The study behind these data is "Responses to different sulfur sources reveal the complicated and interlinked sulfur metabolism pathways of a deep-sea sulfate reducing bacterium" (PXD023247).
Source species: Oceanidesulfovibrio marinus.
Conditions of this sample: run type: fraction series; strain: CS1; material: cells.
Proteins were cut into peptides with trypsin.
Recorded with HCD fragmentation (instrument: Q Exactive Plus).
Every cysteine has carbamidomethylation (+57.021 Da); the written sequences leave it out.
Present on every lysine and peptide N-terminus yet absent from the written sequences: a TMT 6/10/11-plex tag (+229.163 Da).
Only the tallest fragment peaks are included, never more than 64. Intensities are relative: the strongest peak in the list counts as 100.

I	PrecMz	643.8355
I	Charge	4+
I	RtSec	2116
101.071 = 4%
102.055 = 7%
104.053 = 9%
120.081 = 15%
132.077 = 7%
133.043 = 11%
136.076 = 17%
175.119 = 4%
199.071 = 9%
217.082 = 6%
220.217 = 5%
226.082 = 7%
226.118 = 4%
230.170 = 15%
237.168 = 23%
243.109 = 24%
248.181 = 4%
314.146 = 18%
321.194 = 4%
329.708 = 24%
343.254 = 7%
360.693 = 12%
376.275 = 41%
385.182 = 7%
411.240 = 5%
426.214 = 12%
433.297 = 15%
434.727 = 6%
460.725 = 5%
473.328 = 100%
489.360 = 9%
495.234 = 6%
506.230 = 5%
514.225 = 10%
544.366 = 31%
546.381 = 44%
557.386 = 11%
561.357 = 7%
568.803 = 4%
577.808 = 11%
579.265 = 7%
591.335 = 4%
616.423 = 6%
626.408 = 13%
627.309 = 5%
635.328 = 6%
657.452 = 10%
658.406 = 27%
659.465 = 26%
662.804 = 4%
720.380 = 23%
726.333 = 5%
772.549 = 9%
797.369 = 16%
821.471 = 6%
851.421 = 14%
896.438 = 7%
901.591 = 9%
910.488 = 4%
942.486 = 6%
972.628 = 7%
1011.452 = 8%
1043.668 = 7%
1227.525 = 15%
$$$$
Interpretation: SM[Oxidation]DFAVNDQAQVTVYPQGK
Reliability: 99%
Monoisotopic mass: 2571.3045 Da
Matched intensity: 28%
Bonds covered: 9 of 18
Peak annotations:
- 376.275: y1
- 658.406: y4
- 329.708: y4++
- 136.076: imm Y
- 797.369: b5
- 230.170: whole tag
- 433.297: y2
- 120.081: imm F
- 104.053: imm M
- 561.357: y3
- 896.438: b6
- 579.265: b3
- 821.471: y5
- 726.333: b4
- 411.240: y5++
- 101.071: imm Q
- 321.194: y4-NH3++